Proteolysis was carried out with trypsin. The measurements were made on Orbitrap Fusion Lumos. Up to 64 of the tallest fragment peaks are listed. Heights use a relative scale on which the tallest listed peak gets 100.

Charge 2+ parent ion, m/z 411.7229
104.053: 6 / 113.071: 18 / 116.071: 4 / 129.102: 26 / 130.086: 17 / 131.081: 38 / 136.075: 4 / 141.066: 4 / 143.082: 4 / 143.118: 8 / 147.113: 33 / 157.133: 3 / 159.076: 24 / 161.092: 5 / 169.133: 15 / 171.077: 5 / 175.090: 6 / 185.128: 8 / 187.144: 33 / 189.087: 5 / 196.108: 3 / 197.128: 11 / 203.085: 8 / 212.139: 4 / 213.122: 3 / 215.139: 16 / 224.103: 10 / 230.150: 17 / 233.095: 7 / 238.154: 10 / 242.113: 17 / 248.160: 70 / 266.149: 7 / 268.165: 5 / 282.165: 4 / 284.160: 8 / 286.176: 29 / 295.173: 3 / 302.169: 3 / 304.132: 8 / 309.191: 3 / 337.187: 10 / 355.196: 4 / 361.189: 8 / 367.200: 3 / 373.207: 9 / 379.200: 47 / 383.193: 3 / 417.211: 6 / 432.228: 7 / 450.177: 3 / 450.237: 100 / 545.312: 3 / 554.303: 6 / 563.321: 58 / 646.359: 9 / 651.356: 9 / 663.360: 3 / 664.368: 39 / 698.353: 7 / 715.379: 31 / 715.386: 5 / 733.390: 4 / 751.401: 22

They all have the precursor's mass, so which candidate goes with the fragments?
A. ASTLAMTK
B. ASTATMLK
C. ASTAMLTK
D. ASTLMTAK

Chosen: A (ASTLAMTK). The matched b and y ions number 10 for A, 6 for B, 7 for C and 8 for D.

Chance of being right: 99%
What each peak is: 104.053 (imm(M)) | 129.102 (y1-H2O) | 130.086 (y1-NH3) | 131.081 (a2) | 141.066 (b2-H2O) | 147.113 (y1) | 157.133 (int LA-CO) | 159.076 (b2) | 161.092 (int ST-CO) | 171.077 (int ST-H2O) | 175.090 (int AM-CO) | 185.128 (int LA) | 187.144 (int TL-CO) | 189.087 (int ST) | 197.128 (int TL-H2O) | 203.085 (int AM) | 215.139 (int TL) | 230.150 (y2-H2O) | 233.095 (int MT) | 242.113 (b3-H2O) | 248.160 (y2) | 268.165 (int TLA-H2O) | 282.165 (y5++) | 284.160 (int STL-H2O) | 286.176 (int TLA) | 302.169 (int STL) | 304.132 (int AMT) | 355.196 (b4-H2O) | 361.189 (y3-H2O) | 367.200 (y7-H2O++) | 373.207 (b4) | 379.200 (y3) | 432.228 (y4-H2O) | 450.237 (y4) | 545.312 (y5-H2O) | 563.321 (y5) | 646.359 (y6-H2O) | 664.368 (y6) | 733.390 (y7-H2O) | 751.401 (y7)